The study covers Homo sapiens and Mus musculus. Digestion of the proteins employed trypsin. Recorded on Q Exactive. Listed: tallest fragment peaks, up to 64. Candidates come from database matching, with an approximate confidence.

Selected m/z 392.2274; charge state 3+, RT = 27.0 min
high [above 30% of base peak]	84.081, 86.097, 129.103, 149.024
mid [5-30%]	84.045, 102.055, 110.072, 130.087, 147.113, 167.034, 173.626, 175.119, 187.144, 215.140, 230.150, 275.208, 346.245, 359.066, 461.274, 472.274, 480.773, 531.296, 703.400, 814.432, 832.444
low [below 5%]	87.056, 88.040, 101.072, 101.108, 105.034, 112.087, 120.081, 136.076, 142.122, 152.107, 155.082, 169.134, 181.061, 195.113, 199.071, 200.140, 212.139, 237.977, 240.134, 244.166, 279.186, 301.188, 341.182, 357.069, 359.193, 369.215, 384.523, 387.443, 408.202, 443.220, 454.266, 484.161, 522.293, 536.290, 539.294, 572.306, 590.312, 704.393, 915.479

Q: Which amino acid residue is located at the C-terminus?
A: It is lysine (K).

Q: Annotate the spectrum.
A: 147.113 y1, 275.208 y2, 346.245 y3, 173.626 y3++, 461.274 y4, 590.312 y5, 703.400 y6, 832.444 y7, 480.773 y8++, 531.296 y9++, 215.140 b2, 472.274 b4, 129.103 y1-H2O, 130.087 y1-NH3, 572.306 y5-H2O, 814.432 y7-H2O, 522.293 y9-H2O++, 454.266 b4-H2O, 187.144 a2, 200.140 internal-AK, 212.139 internal-TK-H2O, 230.150 internal-TK, 341.182 internal-TKE-H2O, 359.193 internal-TKE, 84.045 immonium E-H2O, 84.081 immonium K-NH3, 86.097 immonium L/I, 88.040 immonium D, 101.108 immonium K, 102.055 immonium E

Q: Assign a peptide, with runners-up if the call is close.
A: LTKELEDAKK
Estimated confidence: 99%

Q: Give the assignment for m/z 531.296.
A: The ion observed at m/z 531.296 is y9++. It represents the last 9 residues (TKELEDAKK), charge 2+.